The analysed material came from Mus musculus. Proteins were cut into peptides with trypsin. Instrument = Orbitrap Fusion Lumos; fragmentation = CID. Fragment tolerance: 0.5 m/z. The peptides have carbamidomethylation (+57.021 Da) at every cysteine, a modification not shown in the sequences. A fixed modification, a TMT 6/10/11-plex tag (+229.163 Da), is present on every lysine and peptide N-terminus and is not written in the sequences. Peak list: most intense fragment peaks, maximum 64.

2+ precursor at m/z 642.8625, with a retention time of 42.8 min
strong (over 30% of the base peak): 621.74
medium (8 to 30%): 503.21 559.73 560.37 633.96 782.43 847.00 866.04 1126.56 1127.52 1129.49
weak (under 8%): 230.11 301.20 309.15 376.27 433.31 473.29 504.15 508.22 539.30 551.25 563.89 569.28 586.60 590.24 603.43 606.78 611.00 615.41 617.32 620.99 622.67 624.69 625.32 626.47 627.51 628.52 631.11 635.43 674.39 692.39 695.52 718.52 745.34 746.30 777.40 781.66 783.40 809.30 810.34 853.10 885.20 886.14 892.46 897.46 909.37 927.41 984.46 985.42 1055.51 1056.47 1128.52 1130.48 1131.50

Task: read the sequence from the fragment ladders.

Neutral mass 1283.710 Da (precursor m/z 642.8625, 2+).

With water plus a proton (19.018) as the starting point, the y ladder from the C-terminus reads:
y1 376.27: +357.25 = K(+229.16)
y2 539.30: +163.03 = Y
y ion 695.52: +156.22 = possibly R, or G + V
y ion 782.43: +86.91 = S
y ion 897.46: +115.03 = D
y ion 984.46: +87.00 = S
How far from the last y ion to MH+? 300.26 = A with the terminal +229.16

b ladder from the N-terminus, baseline proton = 1.007:
b1 301.20: +300.19 = A with the terminal +229.16
b3 503.21: +202.01 = possibly A + M, or D + S, or T + T
b4 590.24: +87.03 = S
b ion 746.30: +156.06 = possibly R, or G + V
b ion 909.37: +163.07 = Y
Interval from the last b ion to the full peptide (MH+ less H2O): 357.34 = K(+229.16)

The steps fix ASDS[gap 156.06]YK, where a mass stands for residues that they leave open.

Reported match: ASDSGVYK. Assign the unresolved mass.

156.06 = GV (calculated 156.090)
Whole peptide: calculated 1283.713 Da, measured 1283.710.

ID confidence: confident, 99%
Peak labels: {"503.21": "b3+", "782.43": "y5+", "633.96": "parent-H2O++", "376.27": "y1+", "984.46": "y7+", "783.40": "y5+ isotope", "539.30": "y2+", "746.30": "b6+", "909.37": "b7+", "695.52": "y4+", "504.15": "b3+ isotope", "897.46": "y6+", "301.20": "b1+", "590.24": "b4+", "985.42": "y7+ isotope"}